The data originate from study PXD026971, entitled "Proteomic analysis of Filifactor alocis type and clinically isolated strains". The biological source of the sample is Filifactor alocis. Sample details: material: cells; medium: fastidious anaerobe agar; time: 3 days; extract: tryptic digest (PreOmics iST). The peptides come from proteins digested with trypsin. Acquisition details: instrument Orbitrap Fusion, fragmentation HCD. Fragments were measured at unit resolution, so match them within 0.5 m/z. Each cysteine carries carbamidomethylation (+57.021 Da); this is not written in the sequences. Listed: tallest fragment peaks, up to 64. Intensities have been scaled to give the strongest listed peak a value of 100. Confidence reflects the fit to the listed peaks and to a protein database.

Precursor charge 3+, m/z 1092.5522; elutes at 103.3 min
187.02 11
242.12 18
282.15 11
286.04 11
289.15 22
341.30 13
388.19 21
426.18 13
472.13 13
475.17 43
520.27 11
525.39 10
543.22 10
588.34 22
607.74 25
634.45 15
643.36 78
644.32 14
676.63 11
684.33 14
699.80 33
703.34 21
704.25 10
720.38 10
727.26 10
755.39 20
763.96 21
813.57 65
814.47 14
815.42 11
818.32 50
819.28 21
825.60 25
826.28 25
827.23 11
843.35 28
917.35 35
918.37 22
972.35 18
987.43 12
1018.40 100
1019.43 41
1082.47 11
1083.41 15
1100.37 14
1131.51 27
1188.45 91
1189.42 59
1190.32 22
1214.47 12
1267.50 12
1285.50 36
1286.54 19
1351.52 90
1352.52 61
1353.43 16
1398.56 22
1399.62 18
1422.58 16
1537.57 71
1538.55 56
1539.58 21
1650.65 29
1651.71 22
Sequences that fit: {"VSIGDAGSGVEQNALQVLDAYGLTVDDISVNR": "99%"}
PTMs: none; Chemical formula: C139H227N39O52; Explained intensity: 82%; Backbone bonds with an ion: 24 of 31; Species: Filifactor alocis; Observed mass: 3274.635 Da; Stretches of unproven order: V1-S2, I3-D5, G7-V10, N31-R32
Interpreted peaks:
289.15 → y2
388.19 → y3
475.17 → y4
588.34 → y5
703.34 → y6
818.32 → y7
917.35 → y8
1018.40 → y9
1131.51 → y10
1188.45 → y11
1351.52 → y12
1422.58 → y13
1537.57 → y14
1650.65 → y15
187.02 → b2
472.13 → b5
543.22 → b6
843.35 → b10
972.35 → b11
1100.37 → b12
1214.47 → b13
607.74 → b13 2+
1285.50 → b14
643.36 → b14 2+
1398.56 → b15
699.80 → b15 2+
763.96 → b16 2+
813.57 → b17 2+
282.15 → b3-H2O
1082.47 → b12-H2O
1083.41 → b12-NH3
1267.50 → b14-H2O
826.28 → y15 2+ or b10-NH3
704.25 → y6 13C
819.28 → y7 13C
918.37 → y8 13C
1019.43 → y9 13C
1189.42 → y11 13C
1286.54 → b14 13C
1352.52 → y12 13C
1399.62 → b15 13C
1538.55 → y14 13C
1651.71 → y15 13C